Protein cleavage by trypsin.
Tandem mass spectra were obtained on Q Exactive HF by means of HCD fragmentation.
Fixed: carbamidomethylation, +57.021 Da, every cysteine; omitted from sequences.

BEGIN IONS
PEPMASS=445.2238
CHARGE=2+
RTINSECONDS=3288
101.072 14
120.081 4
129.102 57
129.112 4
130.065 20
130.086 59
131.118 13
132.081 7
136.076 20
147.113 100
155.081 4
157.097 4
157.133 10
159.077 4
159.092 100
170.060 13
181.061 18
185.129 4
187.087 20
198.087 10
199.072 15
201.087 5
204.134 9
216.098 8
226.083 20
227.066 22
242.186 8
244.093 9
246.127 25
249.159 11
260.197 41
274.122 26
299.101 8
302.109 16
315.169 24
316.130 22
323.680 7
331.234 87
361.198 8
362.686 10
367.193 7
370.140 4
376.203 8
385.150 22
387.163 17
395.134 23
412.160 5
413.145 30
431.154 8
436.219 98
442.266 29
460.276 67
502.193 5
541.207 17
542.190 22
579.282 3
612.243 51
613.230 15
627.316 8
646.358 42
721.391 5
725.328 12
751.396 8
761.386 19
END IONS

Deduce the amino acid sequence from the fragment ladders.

The precursor, m/z 445.2238 with charge state 2+, has neutral mass 888.433 Da.

Start at 19.018 (water plus a proton) and follow the y series from the C-terminus:
y1 147.113: +128.095 = K
y2 260.197: +113.084 = L/I
y3 331.234: +71.037 = A
y4 460.276: +129.042 = E
y5 646.358: +186.082 = W
y6 761.386: +115.028 = D
Gap between the last y ion and the whole peptide (MH+): 128.05 = Q

Peptide matched to the spectrum: QDWEALK, computed mass 888.434 Da. Telling L from I takes more than these masses.

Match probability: 0.99
Assignments: a1 = 101.072 | y1-18 = 129.102 | y1-17 = 130.086 | y1 = 147.113 | int AL-28 = 157.133 | imm W = 159.092 | int AL = 185.129 | int EA = 201.087 | a2 = 216.098 | b2-18 = 226.083 | b2-17 = 227.066 | y2-18 = 242.186 | b2 = 244.093 | y2 = 260.197 | y5-17(2+) = 315.169 | int WE = 316.130 | y5(2+) = 323.680 | y3 = 331.234 | b3-18 = 412.160 | b3-17 = 413.145 | int DWE = 431.154 | prec-18(2+) = 436.219 | y4-18 = 442.266 | y4 = 460.276 | int DWEA = 502.193 | b4-18 = 541.207 | b4-17 = 542.190 | b5-18 = 612.243 | b5-17 = 613.230 | y5 = 646.358 | b6-18 = 725.328 | y6 = 761.386